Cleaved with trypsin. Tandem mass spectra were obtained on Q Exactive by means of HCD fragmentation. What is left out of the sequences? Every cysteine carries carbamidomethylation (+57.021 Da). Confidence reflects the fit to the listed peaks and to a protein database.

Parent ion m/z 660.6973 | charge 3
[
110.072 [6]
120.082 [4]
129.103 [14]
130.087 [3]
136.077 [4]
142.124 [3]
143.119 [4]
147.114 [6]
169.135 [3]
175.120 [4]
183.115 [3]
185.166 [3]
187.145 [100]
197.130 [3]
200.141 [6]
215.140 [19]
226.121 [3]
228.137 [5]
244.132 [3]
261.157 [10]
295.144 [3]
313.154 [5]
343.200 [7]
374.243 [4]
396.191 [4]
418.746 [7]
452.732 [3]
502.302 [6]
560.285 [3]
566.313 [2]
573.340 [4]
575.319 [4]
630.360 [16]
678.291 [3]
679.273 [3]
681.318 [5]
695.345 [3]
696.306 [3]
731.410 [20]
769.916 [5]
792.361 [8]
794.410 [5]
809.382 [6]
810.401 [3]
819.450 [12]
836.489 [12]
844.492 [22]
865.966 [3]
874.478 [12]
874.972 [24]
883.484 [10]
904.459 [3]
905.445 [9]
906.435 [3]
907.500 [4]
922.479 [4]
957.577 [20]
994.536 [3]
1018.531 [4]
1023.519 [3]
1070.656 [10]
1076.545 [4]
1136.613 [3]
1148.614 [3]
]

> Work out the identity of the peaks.
y1 +K at 147.114 | y2 +N at 261.157 | y3 +L at 374.243 | y5 +GA at 502.302 | y6 +A at 573.340 | y7 +G at 630.360 | y8 +T at 731.410 | y9 +L at 844.492 | y10 +I at 957.577 | y11 +L at 1070.656 | y15++ at 769.916 | y16++ +V at 819.450 | y17++ +Q at 883.484 | b2 +TI at 215.140 | b3 +Q at 343.200 | b9 at 1023.519 | y1-H2O at 129.103 | y1-NH3 at 130.087 | y2-NH3 at 244.132 | y17-H2O++ at 874.478 | y17-NH3++ at 874.972 | b2-H2O at 197.130 | a2 at 187.145 | internal-QV-CO at 200.141 | internal-QV at 228.137 | imm H at 110.072

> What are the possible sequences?
- TIQVEN(+0.98)SHLILTGAGALNK (highly likely)

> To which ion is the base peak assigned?
The ion at m/z 187.145 is a2, corresponding to the first 2 residues (TI), charge 1+, minus CO.

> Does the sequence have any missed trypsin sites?
No.